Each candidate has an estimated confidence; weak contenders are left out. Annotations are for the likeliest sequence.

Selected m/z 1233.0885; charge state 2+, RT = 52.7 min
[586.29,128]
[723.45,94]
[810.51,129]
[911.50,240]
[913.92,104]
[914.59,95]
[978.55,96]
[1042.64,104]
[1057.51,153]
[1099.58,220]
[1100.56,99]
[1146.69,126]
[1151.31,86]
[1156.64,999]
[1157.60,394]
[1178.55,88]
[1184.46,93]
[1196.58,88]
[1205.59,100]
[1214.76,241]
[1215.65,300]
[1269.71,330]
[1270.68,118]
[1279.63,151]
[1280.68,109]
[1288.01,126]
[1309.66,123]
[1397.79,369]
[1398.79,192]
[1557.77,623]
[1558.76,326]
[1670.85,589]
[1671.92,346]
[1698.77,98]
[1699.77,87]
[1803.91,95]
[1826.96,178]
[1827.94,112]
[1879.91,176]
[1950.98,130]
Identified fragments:
  586.29 y(6)
  723.45 y(7) +H
  810.51 y(8) +S
  911.50 y(9) +T
  1042.64 y(10) +M
  1099.58 y(11) +G
  1156.64 y(12) +G
  1269.71 y(13) +L
  1397.79 y(14) +Q
  1557.77 y(15) +C(+57.02)
  1670.85 y(16) +L
  1826.96 y(18) +GV
  913.92 y(18)++
  978.55 y(19)++ +E
  1057.51 y(21)++ +SA
  1196.58 b(11)
  1309.66 b(12) +L
  1879.91 b(18)
  1950.98 b(19) +A
  1178.55 b(11)-H2O
  1100.56 y(11) iso1
  1157.60 y(12) iso1
  1270.68 y(13) iso1
  1398.79 y(14) iso1
  1558.76 y(15) iso1
  1671.92 y(16) iso1
  1827.94 y(18) iso1
ID: GMYSAEGVLC(+57.02)QLGGMTSHAAVVAR [high]
Modified residues: carbamidomethylation on C10
Formula: C103H169N31O33S3
Explained intensity: 79%
Bond coverage: 15 of 23
Organism: Chlamydomonas reinhardtii
Observed mass: 2464.162 Da
Order not shown by the fragments: G1-Y3, S4-A5, G7-V8, A20-R24

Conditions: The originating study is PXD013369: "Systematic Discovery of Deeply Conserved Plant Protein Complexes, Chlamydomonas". The origin of the sample is Chlamydomonas reinhardtii. The digestion used trypsin. Fragmentation | CID. Fragments were measured at unit resolution, so match them within 0.5 m/z.